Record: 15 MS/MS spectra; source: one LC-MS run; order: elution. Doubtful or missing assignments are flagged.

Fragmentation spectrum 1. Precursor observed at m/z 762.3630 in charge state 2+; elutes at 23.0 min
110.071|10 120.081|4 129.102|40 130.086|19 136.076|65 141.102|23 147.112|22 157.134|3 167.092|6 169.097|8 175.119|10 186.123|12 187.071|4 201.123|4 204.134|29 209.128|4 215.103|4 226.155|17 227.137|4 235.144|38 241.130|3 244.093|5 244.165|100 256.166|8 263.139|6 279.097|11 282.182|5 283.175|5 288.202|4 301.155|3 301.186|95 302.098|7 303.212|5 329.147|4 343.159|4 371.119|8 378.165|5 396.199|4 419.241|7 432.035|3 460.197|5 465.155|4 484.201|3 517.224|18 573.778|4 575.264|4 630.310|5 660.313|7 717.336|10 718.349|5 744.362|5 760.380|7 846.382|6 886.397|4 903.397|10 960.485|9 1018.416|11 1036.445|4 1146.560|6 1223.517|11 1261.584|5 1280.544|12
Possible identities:
  VYDGESLK[Carbamidomethyl]DTDPK	medium
Identified fragments: y1-H2O (129.10), y1-NH3 (130.09), imm(Y) (136.08), y1 (147.11), y2-H2O (226.16), y2-NH3 (227.14), a2 (235.14), y2 (244.17), b2 (263.14), int. DGE (302.10), b3 (378.17), int. K[Carbamidomethyl]DTD (517.22), y10++ (573.78), y5 (575.26), y6 (760.38), y8 (960.49), y10 (1146.56), y11 (1261.58), b11 (1280.54)

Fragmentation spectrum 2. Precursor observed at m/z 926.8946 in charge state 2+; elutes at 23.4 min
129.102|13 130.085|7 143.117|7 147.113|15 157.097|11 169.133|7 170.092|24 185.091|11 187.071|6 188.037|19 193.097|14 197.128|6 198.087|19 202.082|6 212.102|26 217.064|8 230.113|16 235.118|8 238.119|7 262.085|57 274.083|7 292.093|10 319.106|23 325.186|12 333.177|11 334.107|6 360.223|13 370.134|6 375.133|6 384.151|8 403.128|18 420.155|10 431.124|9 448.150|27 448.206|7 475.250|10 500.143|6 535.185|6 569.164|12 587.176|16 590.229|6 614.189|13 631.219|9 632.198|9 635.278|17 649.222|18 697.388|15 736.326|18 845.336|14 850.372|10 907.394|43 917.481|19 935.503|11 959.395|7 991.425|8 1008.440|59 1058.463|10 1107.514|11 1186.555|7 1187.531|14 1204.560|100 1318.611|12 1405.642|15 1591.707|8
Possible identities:
  [Carbamidomethyl]-GM[Oxidation]GESNPVTGNTC[Carbamidomethyl]DNVK	fairly high
Cleavages seen: 14 of 16
Identified fragments: y1-H2O (129.10), y1-NH3 (130.09), y1 (147.11), int. PV-CO (169.13), int. GE (187.07), int. PV (197.13), b2-CH4SO (198.09), int. SN (202.08), int. NP (212.10), b2 (262.09), b3 (319.11), int. M[Oxidation]GE (334.11), y3 (360.22), b4-CH4SO (384.15), a4 (420.16), b4 (448.15), y4 (475.25), b5 (535.19), b6-H2O (631.22), b6-NH3 (632.20), y5 (635.28), b6 (649.22), y6 (736.33), b8 (845.34), y7 (850.37), y8 (907.39), y9-NH3 (991.43), y9 (1008.44), y10 (1107.51), y11-H2O (1186.56), y11-NH3 (1187.53), y11 (1204.56), y12 (1318.61), y13 (1405.64), y15 (1591.71)

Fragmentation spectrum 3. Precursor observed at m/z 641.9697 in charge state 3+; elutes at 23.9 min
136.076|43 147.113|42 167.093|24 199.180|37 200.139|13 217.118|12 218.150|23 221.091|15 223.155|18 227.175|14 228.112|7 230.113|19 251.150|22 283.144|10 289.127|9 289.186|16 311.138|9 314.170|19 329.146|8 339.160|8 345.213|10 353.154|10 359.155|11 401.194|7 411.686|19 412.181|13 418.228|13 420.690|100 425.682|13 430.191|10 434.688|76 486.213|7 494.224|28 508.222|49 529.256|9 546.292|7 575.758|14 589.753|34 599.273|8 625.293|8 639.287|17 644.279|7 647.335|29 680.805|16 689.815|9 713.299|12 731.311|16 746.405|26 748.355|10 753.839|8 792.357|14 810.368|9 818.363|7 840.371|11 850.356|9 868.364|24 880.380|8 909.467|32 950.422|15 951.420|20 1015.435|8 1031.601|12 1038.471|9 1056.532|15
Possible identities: none found

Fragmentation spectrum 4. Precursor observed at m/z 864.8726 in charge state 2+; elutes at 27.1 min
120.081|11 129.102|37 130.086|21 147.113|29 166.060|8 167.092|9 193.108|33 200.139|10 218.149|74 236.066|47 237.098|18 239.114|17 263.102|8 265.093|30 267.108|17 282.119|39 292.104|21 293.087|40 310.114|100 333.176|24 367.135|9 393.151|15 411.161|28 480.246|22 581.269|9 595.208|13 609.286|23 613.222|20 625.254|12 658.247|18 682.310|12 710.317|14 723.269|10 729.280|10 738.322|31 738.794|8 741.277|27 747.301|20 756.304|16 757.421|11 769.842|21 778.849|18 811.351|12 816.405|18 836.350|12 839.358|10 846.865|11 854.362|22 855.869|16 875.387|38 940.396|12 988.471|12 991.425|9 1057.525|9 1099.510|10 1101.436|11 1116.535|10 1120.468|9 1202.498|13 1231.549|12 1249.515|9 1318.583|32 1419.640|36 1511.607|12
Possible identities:
  [Carbamidomethyl]-DHTSDQLHEEFDAK	medium
  DH[Carbamidomethyl]TSDQLHEEFDAK	very low
  D[Carbamidomethyl]HTSDQLHEEFDAK	very low
Positional isomers that this scan does not fully resolve.
Identified fragments, assuming the first: imm(F) (120.08), y1-H2O (129.10), y1-NH3 (130.09), y1 (147.11), y2-H2O (200.14), y2 (218.15), int. HT (239.11), int. FD (263.10), int. HE (267.11), a2 (282.12), b2-H2O (292.10), b2 (310.11), y3 (333.18), b3-H2O (393.15), b3 (411.16), y4 (480.25), b5-H2O (595.21), y5 (609.29), b5 (613.22), b10++ (625.25), y12++ (710.32), b6-H2O (723.27), y6 (738.32), b6 (741.28), b12-H2O++ (747.30), b12++ (756.30), y13-H2O++ (769.84), y13++ (778.85), b7-H2O (836.35), b7 (854.36), precursor-H2O++ (855.87), y7 (875.39), y8 (988.47), b8 (991.43), y9-NH3 (1099.51), y9 (1116.54), b9 (1120.47), y10 (1231.55), b10 (1249.52), y11 (1318.58), y12 (1419.64), b12 (1511.61)

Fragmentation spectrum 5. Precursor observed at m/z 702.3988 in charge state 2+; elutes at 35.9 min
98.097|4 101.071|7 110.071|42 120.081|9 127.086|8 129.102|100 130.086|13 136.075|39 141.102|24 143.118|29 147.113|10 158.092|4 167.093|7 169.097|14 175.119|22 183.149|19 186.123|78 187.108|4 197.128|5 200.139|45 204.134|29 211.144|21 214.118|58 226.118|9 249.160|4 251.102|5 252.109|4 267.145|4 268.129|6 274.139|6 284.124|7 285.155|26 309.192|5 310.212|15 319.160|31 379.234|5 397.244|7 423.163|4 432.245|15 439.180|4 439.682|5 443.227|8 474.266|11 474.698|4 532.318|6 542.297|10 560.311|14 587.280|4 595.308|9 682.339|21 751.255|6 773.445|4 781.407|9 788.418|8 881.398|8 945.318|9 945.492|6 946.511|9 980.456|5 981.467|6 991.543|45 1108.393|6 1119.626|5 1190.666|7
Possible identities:
  NVAKPLVSYID[Carbamidomethyl]K	low
  NVAKPLVSYIDK[Carbamidomethyl]	very low
Positional isomers that this scan does not fully resolve.
Identified fragments, assuming the first: y1-H2O (129.10), y1-NH3 (130.09), imm(Y) (136.08), y1 (147.11), a2 (186.12), b2 (214.12), b3-H2O (267.15), b3-NH3 (268.13), b3 (285.16), int. PLV (310.21), y2 (319.16), int. PLVS (397.24), y3 (432.25), int. PLVSY (560.31), y4 (595.31), y5 (682.34), y6 (781.41), y8 (991.54), y10 (1190.67)

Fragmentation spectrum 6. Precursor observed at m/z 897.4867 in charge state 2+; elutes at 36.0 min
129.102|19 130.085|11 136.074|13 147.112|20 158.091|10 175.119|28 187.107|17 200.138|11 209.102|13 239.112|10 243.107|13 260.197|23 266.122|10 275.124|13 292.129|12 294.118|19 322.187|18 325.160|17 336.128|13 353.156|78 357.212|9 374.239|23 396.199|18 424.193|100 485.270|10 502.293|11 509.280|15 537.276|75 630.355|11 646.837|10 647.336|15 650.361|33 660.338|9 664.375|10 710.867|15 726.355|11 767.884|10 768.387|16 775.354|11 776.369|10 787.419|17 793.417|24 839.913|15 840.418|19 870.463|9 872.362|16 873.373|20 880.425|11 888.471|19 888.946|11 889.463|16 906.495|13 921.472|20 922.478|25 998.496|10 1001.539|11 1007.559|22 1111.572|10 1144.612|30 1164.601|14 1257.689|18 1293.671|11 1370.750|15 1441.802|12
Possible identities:
  [Carbamidomethyl]-TGHALLHTLYQQNLK	medium
Identified fragments: y1-H2O (129.10), y1-NH3 (130.09), imm(Y) (136.07), y1 (147.11), int. HA (209.10), int. HT (239.11), int. QN (243.11), y2 (260.20), int. GHA (266.12), int. YQ (292.13), int. HAL (322.19), a3 (325.16), b3 (353.16), y3-NH3 (357.21), y3 (374.24), a4 (396.20), b4 (424.19), y4-NH3 (485.27), y4 (502.29), a5 (509.28), b5 (537.28), y5 (630.36), b11++ (646.84), b11++ isotope (647.34), b6 (650.36), b12++ (710.87), b13++ (767.88), b13++ isotope (768.39), b7 (787.42), y6 (793.42), b8-H2O (870.46), b8 (888.47), y7-NH3 (889.46), y7 (906.50), b9 (1001.54), y8 (1007.56), y9 (1144.61), b10 (1164.60), y10 (1257.69), y12 (1441.80)

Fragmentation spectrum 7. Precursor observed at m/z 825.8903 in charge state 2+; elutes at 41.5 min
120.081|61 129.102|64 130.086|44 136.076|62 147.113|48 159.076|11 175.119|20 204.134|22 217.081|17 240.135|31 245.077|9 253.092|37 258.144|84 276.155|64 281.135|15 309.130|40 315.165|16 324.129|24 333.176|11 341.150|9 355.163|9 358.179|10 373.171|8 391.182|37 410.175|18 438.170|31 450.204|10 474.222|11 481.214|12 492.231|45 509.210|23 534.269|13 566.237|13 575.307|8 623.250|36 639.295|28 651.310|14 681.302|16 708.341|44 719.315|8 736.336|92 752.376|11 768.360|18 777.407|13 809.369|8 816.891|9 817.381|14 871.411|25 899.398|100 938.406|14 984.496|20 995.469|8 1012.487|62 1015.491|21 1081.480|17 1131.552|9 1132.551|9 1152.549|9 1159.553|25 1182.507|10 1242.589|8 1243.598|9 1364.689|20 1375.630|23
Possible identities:
  NH[Carbamidomethyl]EAGGIYLFTDEK	low
  [Carbamidomethyl]-NHEAGGIYLFTDEK	very low
Positional isomers that this scan does not fully resolve.
Identified fragments, assuming the first: imm(F) (120.08), y1-H2O (129.10), y1-NH3 (130.09), imm(Y) (136.08), y1 (147.11), int. TD (217.08), int. DE (245.08), y2-H2O (258.14), y2 (276.16), a2 (281.14), b2 (309.13), int. H[Carbamidomethyl]E (324.13), y3-H2O (373.17), y3 (391.18), a3 (410.18), b3 (438.17), b8++ (450.20), y4-H2O (474.22), a4 (481.21), y4 (492.23), b4 (509.21), y9-H2O++ (534.27), b5 (566.24), b6 (623.25), y5 (639.30), a7 (708.34), b7-NH3 (719.32), b7 (736.34), y6 (752.38), precursor-H2O++ (816.89), precursor-NH3++ (817.38), a8 (871.41), b8 (899.40), a9 (984.50), b9-NH3 (995.47), b9 (1012.49), a10 (1131.55), a10 isotope (1132.55), b10 (1159.55), b11-H2O (1242.59), b11-H2O isotope (1243.60), b12 (1375.63)

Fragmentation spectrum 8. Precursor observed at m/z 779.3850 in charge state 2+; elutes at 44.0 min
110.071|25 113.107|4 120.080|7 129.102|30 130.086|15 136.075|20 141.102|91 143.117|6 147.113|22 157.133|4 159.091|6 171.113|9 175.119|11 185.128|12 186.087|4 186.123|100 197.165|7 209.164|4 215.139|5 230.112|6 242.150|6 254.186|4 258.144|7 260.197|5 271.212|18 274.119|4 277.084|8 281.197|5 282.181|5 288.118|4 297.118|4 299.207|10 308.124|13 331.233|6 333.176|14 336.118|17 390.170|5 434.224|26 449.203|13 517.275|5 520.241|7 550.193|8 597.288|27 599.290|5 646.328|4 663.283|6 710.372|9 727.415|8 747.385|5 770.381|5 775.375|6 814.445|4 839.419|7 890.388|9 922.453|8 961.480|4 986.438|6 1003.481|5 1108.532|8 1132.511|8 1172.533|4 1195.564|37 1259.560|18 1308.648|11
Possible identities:
  [Carbamidomethyl]-KISWM[Oxidation]EIYTGEK	medium
  K[Carbamidomethyl]ISWM[Oxidation]EIYTGEK	very low
Positional isomers that this scan does not fully resolve.
Identified fragments, assuming the first: y1-H2O (129.10), y1-NH3 (130.09), imm(Y) (136.08), y1 (147.11), imm(W) (159.09), b1 (186.12), y2-H2O (258.14), a2 (271.21), int. SW (274.12), int. M[Oxidation]E (277.08), b2-H2O (281.20), b2-NH3 (282.18), int. TGE (288.12), b2 (299.21), y3 (333.18), int. M[Oxidation]EI (390.17), y4 (434.22), int. SWM[Oxidation]E (550.19), y5 (597.29), y6 (710.37), precursor-CH4SO++ (747.39), precursor-H2O++ (770.38), y7 (839.42), y8-CH4SO (922.45), b7 (961.48), y9-CH4SO (1108.53), y9 (1172.53), y10-CH4SO (1195.56), y10 (1259.56), y11-CH4SO (1308.65)

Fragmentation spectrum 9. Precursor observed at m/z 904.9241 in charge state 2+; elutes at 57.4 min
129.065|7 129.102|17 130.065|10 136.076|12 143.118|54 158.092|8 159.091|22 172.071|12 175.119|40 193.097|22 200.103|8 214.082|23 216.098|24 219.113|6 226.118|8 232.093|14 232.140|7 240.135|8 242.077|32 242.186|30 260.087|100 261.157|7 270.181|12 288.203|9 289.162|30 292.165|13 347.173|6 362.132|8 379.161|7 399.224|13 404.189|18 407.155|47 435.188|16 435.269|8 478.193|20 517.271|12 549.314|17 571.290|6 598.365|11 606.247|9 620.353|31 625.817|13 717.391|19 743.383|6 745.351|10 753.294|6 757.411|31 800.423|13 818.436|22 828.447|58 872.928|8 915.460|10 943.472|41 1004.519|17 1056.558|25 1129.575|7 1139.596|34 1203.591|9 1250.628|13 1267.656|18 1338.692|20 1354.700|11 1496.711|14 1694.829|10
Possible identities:
  [Carbamidomethyl]-SDFAQM[Oxidation]LDAHANFLR	medium
Identified fragments: y1-NH3 (158.09), y1 (175.12), int. AQ (200.10), int. FA (219.11), a2 (232.09), b2-H2O (242.08), b2 (260.09), y2 (288.20), int. FAQ (347.17), a3 (379.16), b3 (407.16), y3 (435.27), b4 (478.19), y4 (549.31), b5 (606.25), y5 (620.35), b6 (753.29), y6 (757.41), y7 (828.45), precursor-CH4SO++ (872.93), y8 (943.47), y9 (1056.56), y10-CH4SO (1139.60), y10 (1203.59), y11-CH4SO (1267.66), y12-CH4SO (1338.69)

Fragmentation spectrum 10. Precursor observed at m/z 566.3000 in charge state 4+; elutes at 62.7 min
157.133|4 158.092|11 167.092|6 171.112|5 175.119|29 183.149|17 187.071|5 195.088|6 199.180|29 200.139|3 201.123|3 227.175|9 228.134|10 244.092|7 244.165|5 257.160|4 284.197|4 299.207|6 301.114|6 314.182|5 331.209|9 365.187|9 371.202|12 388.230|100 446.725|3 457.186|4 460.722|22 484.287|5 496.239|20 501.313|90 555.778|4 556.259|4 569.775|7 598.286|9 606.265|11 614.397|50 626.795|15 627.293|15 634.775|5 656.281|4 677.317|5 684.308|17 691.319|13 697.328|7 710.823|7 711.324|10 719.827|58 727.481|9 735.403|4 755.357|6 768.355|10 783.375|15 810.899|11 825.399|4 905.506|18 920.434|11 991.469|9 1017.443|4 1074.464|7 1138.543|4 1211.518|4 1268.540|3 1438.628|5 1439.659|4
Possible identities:
  [Carbamidomethyl]-IGHGFDVHAFGGEGPIIIGGVR	medium
  IGH[Carbamidomethyl]GFDVHAFGGEGPIIIGGVR	very low
Positional isomers that this scan does not fully resolve.
Identified fragments, assuming the first: y1-NH3 (158.09), int. GH-CO (167.09), b1 (171.11), y1 (175.12), int. GE (187.07), int. GH (195.09), int. II-CO (199.18), a2 (200.14), int. II (227.18), b2 (228.13), int. GGE (244.09), y2-NH3 (257.16), int. IIG (284.20), int. GGEG (301.11), y3-NH3 (314.18), y3 (331.21), y4-NH3 (371.20), y4 (388.23), int. HGFD (457.19), b8++ (460.72), y5-NH3 (484.29), b9++ (496.24), y5 (501.31), b10++ (569.78), b11++ (598.29), y6 (614.40), b12++ (626.80), b12++ isotope (627.29), b6 (684.31), b13++ (691.32), b14-H2O++ (710.82), b14-H2O++ isotope (711.32), b14++ (719.83), y7 (727.48), b15++ (768.36), b7 (783.38), b8 (920.43), b9 (991.47), b10 (1138.54)

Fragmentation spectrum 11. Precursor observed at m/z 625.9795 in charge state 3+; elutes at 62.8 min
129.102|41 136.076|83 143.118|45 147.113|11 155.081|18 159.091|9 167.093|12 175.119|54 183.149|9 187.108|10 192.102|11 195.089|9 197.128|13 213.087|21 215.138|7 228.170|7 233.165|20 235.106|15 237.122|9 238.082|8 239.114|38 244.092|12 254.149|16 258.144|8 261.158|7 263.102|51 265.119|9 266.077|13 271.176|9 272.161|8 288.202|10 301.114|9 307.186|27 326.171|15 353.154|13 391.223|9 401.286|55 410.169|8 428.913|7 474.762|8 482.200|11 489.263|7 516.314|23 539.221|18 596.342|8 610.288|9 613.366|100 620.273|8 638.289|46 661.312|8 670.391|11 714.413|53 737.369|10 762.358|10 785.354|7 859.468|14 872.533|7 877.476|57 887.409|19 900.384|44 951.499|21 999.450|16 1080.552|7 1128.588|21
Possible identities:
  THNQ[Deamidated]GVFDVYTPDILR	medium
  THN[Deamidated]QGVFDVYTPDILR	very low
Positional isomers that this scan does not fully resolve.
Identified fragments, assuming the first: imm(Y) (136.08), y1 (175.12), int. PD (213.09), int. FD-CO (235.11), int. YT-CO (237.12), b2 (239.11), int. NQ[Deamidated] (244.09), int. FD (263.10), int. YT (265.12), y2-NH3 (271.18), y2 (288.20), int. NQ[Deamidated]G (301.11), y5++ (307.19), int. PDI (326.17), b3 (353.15), y3 (401.29), b4 (482.20), y4 (516.31), b5 (539.22), y5-NH3 (596.34), y5 (613.37), b6-H2O (620.27), b6 (638.29), y6 (714.41), b7 (785.35), y7-H2O (859.47), y7 (877.48), b8 (900.38), b9 (999.45)

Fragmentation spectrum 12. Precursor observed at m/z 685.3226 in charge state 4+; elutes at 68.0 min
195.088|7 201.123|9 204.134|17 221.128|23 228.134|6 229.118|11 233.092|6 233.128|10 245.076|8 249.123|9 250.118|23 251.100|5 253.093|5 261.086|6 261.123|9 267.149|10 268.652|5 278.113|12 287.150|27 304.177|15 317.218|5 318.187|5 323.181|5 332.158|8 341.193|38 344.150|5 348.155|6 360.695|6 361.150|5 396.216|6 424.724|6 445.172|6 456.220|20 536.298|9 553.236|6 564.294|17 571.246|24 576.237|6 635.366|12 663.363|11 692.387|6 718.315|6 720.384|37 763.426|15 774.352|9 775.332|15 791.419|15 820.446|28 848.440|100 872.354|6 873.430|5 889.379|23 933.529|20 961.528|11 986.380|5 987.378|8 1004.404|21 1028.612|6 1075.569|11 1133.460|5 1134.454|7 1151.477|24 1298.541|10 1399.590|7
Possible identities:
  FRPYVGAGINYTTFFDNGFN[Deamidated]DHGK	high
Cleavages seen: 19 of 23
Identified fragments: int. HG (195.09), y2 (204.13), int. TF-CO (221.13), int. IN (228.13), int. PY-CO (233.13), int. TF (249.12), int. NY-CO (250.12), int. DH (253.09), int. PY (261.12), int. NY (278.11), b2-NH3 (287.15), b2 (304.18), b5-H2O++ (323.18), y3 (341.19), b6++ (360.70), b7++ (396.22), b8++ (424.72), y4 (456.22), a4 (536.30), y5-H2O (553.24), b4 (564.29), y5 (571.25), y10++ (576.24), a5 (635.37), b5 (663.36), a6 (692.39), y6 (718.32), b6 (720.38), a7 (763.43), y7 (775.33), b7 (791.42), a8 (820.45), b8 (848.44), y8-NH3 (872.35), y8 (889.38), a9 (933.53), b9 (961.53), y9-NH3 (987.38), y9 (1004.40), b10 (1075.57), y10-H2O (1133.46), y10-NH3 (1134.45), y10 (1151.48), y11 (1298.54), y12 (1399.59)

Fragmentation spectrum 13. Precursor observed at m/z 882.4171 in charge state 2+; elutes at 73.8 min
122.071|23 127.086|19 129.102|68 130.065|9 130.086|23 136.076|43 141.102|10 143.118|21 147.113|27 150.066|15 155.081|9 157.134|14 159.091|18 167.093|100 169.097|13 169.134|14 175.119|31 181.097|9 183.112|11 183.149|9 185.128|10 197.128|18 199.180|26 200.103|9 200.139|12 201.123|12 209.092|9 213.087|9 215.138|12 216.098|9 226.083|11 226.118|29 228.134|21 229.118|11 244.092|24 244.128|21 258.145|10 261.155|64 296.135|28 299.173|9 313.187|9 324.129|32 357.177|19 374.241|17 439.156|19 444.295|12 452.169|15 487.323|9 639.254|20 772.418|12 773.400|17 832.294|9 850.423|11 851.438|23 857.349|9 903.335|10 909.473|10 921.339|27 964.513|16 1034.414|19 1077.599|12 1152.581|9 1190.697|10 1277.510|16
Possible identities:
  [Carbamidomethyl]-HEDM[Oxidation]YTAINELINK	low
  H[Carbamidomethyl]EDM[Oxidation]YTAINELINK	very low
  HE[Carbamidomethyl]DM[Oxidation]YTAINELINK	very low
Positional isomers that this scan does not fully resolve.
Identified fragments, assuming the first: y1-H2O (129.10), y1-NH3 (130.09), imm(Y) (136.08), y1 (147.11), int. AI-CO (157.13), a1 (167.09), int. AI (185.13), int. IN-CO (200.14), int. NE-CO (216.10), int. NE-H2O (226.08), int. IN (228.13), int. NE (244.09), y2-NH3 (244.13), y2 (261.16), a2 (296.14), int. AIN (299.17), b2 (324.13), int. INE (357.18), y3 (374.24), b3 (439.16), b7-H2O++ (452.17), y4 (487.32), b10++ (639.25), b6-H2O (832.29), b7-H2O (903.34), b7 (921.34), b8 (1034.41), b10 (1277.51)

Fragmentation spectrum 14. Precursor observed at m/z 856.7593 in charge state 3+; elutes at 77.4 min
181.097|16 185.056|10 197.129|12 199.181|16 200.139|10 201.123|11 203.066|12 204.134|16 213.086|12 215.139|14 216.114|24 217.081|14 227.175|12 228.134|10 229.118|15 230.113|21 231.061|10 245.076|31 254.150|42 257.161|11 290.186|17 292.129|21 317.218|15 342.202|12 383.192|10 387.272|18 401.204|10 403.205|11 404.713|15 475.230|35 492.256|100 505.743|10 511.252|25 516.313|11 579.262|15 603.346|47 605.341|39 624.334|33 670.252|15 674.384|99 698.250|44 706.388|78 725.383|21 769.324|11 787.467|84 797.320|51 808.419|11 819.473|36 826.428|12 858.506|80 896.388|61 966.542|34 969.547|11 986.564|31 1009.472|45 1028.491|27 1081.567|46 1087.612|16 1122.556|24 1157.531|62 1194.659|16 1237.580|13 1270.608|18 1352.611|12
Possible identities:
  [Carbamidomethyl]-WDSDHVVLLDDETQAIASEIVR	low
  WDSDH[Carbamidomethyl]VVLLDDETQAIASEIVR	very low
Positional isomers that this scan does not fully resolve.
Identified fragments, assuming the first: a1 (216.11), y2-NH3 (257.16), int. LLD (342.20), y3 (387.27), int. IASE (401.20), y4 (516.31), y5 (603.35), y6 (674.38), b5 (698.25), a6 (769.32), y7 (787.47), b6 (797.32), y8 (858.51), b7 (896.39), y9-NH3 (969.55), y9 (986.56), b8 (1009.47), y10 (1087.61), b9 (1122.56), b10 (1237.58), b11 (1352.61)

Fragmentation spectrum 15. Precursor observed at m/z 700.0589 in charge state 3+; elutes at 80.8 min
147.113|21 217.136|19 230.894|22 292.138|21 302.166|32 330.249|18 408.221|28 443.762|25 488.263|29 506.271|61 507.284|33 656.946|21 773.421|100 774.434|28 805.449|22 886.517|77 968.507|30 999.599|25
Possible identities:
  [Carbamidomethyl]-HPTIPIGLLMYANLVFNK	very low
  H[Carbamidomethyl]PTIPIGLLMYANLVFNK	very low
Positional isomers that this scan does not fully resolve.
Identified fragments, assuming the first: y1 (147.11), b2 (292.14), b5++ (302.17), y3 (408.22), b8++ (443.76), b4-H2O (488.26), b4 (506.27), y4 (507.28), b7 (773.42), y7 (805.45), b8 (886.52), y8 (968.51), b9 (999.60)

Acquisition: Source species: Escherichia coli. Proteins were digested with trypsin. Measured on Q Exactive (HCD).